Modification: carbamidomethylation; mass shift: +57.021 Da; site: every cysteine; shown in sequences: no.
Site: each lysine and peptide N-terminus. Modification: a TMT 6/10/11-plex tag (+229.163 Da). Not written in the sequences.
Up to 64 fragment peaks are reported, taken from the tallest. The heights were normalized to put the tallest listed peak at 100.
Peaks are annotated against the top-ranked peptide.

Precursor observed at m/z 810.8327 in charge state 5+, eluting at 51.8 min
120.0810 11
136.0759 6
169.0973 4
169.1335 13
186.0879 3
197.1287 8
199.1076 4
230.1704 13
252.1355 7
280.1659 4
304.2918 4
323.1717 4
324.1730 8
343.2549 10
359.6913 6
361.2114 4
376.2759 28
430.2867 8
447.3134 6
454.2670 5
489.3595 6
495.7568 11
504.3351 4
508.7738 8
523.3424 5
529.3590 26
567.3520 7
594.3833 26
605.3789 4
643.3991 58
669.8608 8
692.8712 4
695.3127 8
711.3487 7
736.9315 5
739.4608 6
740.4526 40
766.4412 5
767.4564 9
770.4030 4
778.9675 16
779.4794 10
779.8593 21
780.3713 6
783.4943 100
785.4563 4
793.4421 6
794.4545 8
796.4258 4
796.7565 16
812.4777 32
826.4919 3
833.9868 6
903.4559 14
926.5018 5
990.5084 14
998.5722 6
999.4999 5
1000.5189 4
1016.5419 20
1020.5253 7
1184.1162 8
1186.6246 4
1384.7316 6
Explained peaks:
b8 1016.5419
b7 903.4559
y9 990.5084
tag ion 230.1704
y9^2 495.7568
y6 695.3127
y13 1384.7316
y9-64 926.5018
y11 1186.6246
y13^2 692.8712
Sequences that fit: {"AM(ox)QAAGQIPATALLPTMTPDGLAVTPTPVPVVGSQM(ox)TR": "tentative, 60%", "something else": "tentative, 40%"}

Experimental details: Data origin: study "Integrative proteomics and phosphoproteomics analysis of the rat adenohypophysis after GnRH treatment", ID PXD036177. Sample species: Rattus norvegicus. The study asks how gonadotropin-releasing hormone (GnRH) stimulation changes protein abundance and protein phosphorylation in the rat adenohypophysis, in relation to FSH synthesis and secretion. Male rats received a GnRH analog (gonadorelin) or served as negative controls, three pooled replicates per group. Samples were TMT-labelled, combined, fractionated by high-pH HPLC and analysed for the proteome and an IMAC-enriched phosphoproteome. Recorded for this sample: material: adenohypophysis; multiplexed conditions: negative control and GnRH (gonadorelin) treated. Proteins were subjected to digestion with trypsin. Instrument used: Q Exactive HF. Fragmentation used: HCD.